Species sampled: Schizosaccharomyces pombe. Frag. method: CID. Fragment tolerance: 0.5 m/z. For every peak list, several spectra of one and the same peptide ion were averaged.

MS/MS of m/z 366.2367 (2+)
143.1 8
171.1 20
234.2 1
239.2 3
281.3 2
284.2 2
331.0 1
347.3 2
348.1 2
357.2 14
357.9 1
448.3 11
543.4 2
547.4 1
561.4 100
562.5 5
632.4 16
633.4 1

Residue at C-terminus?
K, lysine.

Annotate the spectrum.
y2 +SK 234.2
y3 +L 347.3
y4 +T 448.3
y5 +L 561.4
y6 +A 632.4
b2 +VA 171.1
b3 +L 284.2
y5-18 543.4
a2 143.1
precursor-18^2 357.2
y5 M+1 562.5
y6 M+1 633.4

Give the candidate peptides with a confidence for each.
VALTLSK - near certain, 99%